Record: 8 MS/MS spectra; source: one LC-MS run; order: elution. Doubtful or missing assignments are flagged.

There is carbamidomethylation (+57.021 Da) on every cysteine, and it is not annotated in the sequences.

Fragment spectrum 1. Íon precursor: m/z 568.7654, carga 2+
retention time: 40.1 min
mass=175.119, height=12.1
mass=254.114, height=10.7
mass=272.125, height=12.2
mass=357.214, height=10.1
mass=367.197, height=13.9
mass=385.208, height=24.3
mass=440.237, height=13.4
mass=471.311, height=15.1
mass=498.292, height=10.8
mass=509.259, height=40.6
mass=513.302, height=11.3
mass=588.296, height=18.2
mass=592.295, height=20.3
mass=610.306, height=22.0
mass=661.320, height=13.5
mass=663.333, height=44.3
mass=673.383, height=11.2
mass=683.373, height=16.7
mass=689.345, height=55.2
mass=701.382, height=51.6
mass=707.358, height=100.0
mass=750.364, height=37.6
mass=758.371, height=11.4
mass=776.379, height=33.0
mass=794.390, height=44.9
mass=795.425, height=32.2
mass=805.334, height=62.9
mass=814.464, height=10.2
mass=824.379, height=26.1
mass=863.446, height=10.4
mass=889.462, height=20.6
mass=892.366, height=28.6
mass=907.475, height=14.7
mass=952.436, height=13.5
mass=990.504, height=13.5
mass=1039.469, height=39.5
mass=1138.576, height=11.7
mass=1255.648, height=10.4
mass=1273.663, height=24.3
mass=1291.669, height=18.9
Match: PSQYLEEDR [0.90]
Modifications: none | Chemical formula: C48H73N13O19 | Share of listed intensity explained: 11% | Backbone bonds with an ion: 5 of 8
Interpreted peaks:
mz,ion
175.119,y(1)
661.320,y(5)
824.379,y(6)
952.436,y(7)
1039.469,y(8)

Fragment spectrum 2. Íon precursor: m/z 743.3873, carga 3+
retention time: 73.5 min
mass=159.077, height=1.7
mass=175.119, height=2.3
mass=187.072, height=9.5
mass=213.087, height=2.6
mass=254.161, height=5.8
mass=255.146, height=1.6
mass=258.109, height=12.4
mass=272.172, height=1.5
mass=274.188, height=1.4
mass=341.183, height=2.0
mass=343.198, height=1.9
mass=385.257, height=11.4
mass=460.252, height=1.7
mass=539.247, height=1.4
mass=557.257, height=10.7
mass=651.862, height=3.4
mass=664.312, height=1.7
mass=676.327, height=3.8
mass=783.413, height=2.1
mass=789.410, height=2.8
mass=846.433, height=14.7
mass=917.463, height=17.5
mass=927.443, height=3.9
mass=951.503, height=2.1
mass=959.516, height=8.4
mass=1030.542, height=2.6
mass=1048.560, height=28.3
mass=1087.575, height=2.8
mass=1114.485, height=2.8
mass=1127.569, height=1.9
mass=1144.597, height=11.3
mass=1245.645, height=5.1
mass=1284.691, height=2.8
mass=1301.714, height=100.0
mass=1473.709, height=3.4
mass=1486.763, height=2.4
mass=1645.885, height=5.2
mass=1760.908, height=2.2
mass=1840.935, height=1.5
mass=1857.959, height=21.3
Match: no reliable match

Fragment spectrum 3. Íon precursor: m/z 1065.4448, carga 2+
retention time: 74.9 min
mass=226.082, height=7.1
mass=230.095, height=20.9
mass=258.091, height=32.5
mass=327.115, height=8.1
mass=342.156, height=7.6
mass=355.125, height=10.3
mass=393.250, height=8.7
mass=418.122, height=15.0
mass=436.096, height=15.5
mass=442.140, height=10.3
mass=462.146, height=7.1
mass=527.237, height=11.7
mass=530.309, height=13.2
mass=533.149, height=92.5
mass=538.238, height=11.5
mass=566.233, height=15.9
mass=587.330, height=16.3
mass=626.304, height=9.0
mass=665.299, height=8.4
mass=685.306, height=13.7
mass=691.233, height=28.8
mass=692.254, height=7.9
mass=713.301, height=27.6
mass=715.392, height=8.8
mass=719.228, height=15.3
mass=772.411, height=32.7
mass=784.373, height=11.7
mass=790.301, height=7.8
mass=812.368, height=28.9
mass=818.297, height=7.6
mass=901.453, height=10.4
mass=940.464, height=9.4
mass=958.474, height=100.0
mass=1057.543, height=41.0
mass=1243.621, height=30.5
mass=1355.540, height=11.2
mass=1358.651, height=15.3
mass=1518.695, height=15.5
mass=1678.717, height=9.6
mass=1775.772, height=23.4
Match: AN(-nh3)GEPCCDWVGEGGAGHFVK [0.70]
Interpreted peaks:
mz,ion
226.082,b(3)
230.095,internal PC-CO
258.091,internal PC
342.156,internal GHF
355.125,b(4)
393.250,y(3)
418.122,internal PCC
436.096,internal CCD
462.146,internal CDW
530.309,y(4)
533.149,internal PCCD
587.330,y(5)
715.392,y(7)
719.228,internal PCCDW
772.411,y(8)
818.297,internal PCCDWV
901.453,y(9)
940.464,y(10)-H2O
958.474,y(10)
1057.543,y(11)
1243.621,y(12)
1358.651,y(13)
1678.717,y(15)
1775.772,y(16)

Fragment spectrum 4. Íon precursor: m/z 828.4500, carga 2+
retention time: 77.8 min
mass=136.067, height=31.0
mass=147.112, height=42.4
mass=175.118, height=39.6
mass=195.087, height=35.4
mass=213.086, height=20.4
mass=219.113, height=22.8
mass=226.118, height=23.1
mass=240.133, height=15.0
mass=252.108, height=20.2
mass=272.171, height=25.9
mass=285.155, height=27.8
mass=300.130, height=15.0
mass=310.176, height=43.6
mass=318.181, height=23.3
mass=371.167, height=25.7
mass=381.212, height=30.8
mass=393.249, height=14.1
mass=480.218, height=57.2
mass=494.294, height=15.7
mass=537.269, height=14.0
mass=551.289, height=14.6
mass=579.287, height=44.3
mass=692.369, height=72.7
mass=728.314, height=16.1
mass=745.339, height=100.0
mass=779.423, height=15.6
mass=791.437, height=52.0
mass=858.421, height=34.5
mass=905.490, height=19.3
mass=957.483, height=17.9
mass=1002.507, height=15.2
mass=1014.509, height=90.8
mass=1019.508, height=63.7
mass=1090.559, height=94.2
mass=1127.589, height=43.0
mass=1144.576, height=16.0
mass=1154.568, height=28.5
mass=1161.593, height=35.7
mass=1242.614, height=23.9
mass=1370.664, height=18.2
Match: HGGLDVLVNNAAIAYK with an M+1 precursor [0.99]
Modifications: none | Chemical formula: C74H119N21O22 | Share of listed intensity explained: 46% | Backbone bonds with an ion: 11 of 15
Interpreted peaks:
mz,ion
147.112,y(1)
195.087,b(2)
252.108,b(3)
300.130,internal NNA
310.176,y(2)
371.167,internal NNAA
381.212,y(3)
480.218,b(5)
494.294,y(4)
537.269,b(11)-NH3 2+
551.289,a(6)
579.287,b(6)
692.369,b(7)
791.437,b(8)
1090.559,b(11)
1144.576,b(12)-NH3
1161.593,b(12)

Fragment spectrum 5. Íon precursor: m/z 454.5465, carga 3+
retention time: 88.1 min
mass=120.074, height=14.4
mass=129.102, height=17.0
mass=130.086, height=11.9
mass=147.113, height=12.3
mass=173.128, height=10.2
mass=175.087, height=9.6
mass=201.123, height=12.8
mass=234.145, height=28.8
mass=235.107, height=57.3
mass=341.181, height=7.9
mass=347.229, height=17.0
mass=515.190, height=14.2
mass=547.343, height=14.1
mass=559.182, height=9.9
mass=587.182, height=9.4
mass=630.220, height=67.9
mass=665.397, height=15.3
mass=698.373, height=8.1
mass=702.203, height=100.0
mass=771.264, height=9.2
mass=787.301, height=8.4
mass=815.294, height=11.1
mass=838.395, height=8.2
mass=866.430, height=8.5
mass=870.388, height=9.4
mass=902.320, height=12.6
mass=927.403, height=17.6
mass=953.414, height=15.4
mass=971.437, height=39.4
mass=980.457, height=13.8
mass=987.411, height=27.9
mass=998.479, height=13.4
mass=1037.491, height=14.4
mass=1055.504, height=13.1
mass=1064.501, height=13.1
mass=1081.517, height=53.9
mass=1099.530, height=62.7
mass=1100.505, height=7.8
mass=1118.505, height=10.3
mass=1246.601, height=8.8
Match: DFTNADLSILSK with a calcium ion in place of two protons (+37.947 Da); the site is not settled [0.90]
Interpreted peaks:
mz,ion
129.102,y(1)-H2O
130.086,y(1)-NH3
147.113,y(1)
173.128,internal LS-CO
201.123,internal LS
234.145,y(2)
235.107,a(2)
347.229,y(3)
547.343,y(5)
702.203,b(6)
815.294,b(7)
866.430,y(8)-H2O
902.320,b(8)
998.479,y(9)
1081.517,y(10)-H2O
1099.530,y(10)
1246.601,y(11)

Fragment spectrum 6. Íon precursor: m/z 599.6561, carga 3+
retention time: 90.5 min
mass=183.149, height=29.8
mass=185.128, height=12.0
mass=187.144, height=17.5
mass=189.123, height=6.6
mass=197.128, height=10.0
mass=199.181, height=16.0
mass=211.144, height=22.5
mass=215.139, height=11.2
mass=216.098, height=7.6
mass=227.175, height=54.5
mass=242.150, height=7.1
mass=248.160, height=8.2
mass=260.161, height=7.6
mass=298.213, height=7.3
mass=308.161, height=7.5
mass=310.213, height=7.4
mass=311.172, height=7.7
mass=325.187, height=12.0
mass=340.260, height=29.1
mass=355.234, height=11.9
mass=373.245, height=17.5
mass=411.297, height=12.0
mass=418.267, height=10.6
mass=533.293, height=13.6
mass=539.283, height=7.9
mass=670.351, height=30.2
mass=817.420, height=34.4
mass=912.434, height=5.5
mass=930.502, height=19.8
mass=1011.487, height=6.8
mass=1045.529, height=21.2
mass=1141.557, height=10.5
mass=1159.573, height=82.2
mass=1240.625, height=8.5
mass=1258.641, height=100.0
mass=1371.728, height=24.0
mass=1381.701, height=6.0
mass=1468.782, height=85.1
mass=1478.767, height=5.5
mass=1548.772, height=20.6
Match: ITNPIVNDLFHDGLTK [0.99]
Modifications: none | Chemical formula: C81H129N21O25 | Share of listed intensity explained: 71% | Backbone bonds with an ion: 12 of 15
Interpreted peaks:
mz,ion
183.149,internal PI-CO
187.144,a(2)
197.128,b(2)-H2O
211.144,internal PI
215.139,b(2)
216.098,internal TN
248.160,y(2)
310.213,internal PIV
311.172,b(3)-H2O
325.187,internal NPI
418.267,y(4)
533.293,y(5)
539.283,internal PIVND
670.351,y(6)
817.420,y(7)
930.502,y(8)
1045.529,y(9)
1141.557,y(10)-H2O
1159.573,y(10)
1240.625,y(11)-H2O
1258.641,y(11)
1371.728,y(12)
1468.782,y(13)

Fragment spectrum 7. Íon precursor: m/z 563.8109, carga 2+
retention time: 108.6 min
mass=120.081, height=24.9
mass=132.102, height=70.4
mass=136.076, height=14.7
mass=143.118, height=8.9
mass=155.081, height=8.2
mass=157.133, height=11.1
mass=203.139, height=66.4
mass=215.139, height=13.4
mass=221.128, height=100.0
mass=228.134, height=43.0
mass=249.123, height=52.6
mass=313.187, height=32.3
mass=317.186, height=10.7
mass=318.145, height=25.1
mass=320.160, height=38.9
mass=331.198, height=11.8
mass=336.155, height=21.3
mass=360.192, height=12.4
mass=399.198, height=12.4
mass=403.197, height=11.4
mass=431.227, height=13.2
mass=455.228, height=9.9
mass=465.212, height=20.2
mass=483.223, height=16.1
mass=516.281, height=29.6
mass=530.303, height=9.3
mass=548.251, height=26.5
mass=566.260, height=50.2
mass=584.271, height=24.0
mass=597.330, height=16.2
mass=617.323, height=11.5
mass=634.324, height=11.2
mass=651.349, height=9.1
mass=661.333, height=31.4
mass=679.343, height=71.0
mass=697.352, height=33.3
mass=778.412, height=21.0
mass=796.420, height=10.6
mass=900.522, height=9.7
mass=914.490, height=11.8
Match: TFAYTIVQAL [0.99]
Modifications: none | Chemical formula: C54H83N11O15 | Share of listed intensity explained: 75% | Backbone bonds with an ion: 8 of 9
Interpreted peaks:
mz,ion
120.081,Imm-F
132.102,y(1)
136.076,Imm-Y
203.139,y(2)
215.139,internal TI
221.128,a(2)
228.134,internal VQ
249.123,b(2)
313.187,y(3)-H2O
318.145,internal AYT-H2O
320.160,b(3)
331.198,y(3)
336.155,internal AYT
455.228,a(4)
465.212,b(4)-H2O
483.223,b(4)
566.260,b(5)-H2O
584.271,b(5)
679.343,b(6)-H2O
697.352,b(6)
778.412,b(7)-H2O
796.420,b(7)

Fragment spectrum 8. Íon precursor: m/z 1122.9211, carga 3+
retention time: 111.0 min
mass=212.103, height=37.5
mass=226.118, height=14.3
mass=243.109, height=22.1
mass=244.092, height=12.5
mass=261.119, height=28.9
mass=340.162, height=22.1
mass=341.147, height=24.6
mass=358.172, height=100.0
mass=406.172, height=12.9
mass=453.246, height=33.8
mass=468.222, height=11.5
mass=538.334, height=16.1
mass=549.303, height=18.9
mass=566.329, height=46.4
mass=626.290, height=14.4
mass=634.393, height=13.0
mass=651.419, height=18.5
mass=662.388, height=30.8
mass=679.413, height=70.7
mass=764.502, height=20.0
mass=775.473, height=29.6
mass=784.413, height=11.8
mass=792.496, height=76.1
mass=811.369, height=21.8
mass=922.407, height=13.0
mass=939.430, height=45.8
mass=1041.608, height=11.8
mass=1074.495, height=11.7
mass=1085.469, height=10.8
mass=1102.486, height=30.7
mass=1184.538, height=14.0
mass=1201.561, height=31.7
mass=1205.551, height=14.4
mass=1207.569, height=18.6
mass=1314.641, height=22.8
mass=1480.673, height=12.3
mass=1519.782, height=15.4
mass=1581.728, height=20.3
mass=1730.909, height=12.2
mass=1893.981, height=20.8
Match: LPQNLLLPQGSQQGQQYVLAVTVNQYQPNQ [0.90]
Modifications: none | Chemical formula: C149H236N42O47 | Share of listed intensity explained: 68% | Backbone bonds with an ion: 8 of 29
Interpreted peaks:
mz,ion
212.103,internal PN
226.118,internal PQ
243.109,y(2)-H2O
244.092,y(2)-NH3
261.119,y(2)
340.162,y(3)-H2O
341.147,y(3)-NH3
358.172,y(3)
406.172,internal NQY
453.246,b(4)
468.222,y(4)-H2O
538.334,a(5)
549.303,b(5)-NH3
566.329,b(5)
626.290,internal PQGSQQ
651.419,a(6)
662.388,b(6)-NH3
679.413,b(6)
764.502,a(7)
775.473,b(7)-NH3
792.496,b(7)
1730.909,b(16)
1893.981,b(17)

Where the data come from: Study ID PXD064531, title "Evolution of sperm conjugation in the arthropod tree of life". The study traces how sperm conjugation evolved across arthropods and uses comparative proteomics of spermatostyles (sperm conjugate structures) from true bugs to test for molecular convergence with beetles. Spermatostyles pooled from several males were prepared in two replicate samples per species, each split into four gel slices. Proteins were subjected to digestion with trypsin. MS/MS acquired on Orbitrap Fusion Lumos.